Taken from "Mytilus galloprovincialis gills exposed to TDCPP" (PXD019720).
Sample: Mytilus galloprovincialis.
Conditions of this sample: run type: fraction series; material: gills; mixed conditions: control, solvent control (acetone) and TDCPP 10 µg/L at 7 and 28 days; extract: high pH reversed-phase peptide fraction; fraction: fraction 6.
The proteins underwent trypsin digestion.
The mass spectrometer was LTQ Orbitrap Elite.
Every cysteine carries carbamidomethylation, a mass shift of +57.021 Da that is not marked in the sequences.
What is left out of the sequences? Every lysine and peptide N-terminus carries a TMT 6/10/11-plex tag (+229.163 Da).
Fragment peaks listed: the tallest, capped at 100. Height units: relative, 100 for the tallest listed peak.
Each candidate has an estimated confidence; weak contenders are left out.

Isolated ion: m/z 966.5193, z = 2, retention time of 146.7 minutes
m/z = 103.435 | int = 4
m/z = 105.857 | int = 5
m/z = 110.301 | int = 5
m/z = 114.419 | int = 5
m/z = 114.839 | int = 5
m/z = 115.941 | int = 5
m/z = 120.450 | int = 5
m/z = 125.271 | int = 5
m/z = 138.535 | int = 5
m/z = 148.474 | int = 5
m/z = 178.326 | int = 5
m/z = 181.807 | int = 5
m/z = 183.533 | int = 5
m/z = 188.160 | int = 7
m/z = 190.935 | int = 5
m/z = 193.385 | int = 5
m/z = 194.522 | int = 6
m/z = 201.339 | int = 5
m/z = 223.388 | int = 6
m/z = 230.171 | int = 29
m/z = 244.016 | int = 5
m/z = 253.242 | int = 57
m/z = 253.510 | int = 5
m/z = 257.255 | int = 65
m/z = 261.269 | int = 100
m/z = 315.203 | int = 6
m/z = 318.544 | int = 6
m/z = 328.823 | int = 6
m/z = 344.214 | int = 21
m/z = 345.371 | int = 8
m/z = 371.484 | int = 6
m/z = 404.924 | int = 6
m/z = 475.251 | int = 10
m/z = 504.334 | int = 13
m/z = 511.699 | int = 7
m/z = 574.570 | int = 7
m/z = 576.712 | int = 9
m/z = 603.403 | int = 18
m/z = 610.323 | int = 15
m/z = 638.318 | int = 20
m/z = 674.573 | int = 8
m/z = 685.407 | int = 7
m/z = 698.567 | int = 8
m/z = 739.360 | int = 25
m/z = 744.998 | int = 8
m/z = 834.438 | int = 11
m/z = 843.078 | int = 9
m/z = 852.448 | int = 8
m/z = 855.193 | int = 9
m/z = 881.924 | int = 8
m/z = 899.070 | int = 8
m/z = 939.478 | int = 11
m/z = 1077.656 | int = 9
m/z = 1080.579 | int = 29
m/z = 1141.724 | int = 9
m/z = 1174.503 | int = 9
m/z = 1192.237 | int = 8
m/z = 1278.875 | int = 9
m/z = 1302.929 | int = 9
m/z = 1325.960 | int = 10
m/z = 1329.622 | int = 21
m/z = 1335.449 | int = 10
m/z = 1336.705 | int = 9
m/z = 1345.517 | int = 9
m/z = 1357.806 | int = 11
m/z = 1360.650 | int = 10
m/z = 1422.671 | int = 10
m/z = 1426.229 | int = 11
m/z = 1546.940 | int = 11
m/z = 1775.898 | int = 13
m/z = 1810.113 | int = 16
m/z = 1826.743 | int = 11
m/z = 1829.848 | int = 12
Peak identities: y(7) 1080.579 | whole tag 230.171 | b(4) 739.360 | b(9) 1329.622 | b(1) 344.214 | b(3) 638.318 | y(3) 603.403 | a(3) 610.323 | y(2) 504.334 | b(5)-H2O 834.438 | b(6) 939.478 | b(2) 475.251 | b(5) 852.448
Proposed peptide: NMYTISFQDVQK (prob. 99%)
PTMs: only the fixed ones; Molecular formula: C81[13C]8H140N18[15N]2O25S; Backbone bonds with an ion: 8 of 11; Source protein: Transglutaminase-like domain-containing protein (MGAL_10B086807, A0A8B6H439); Location: 88-99; Observed mass: 1931.024 Da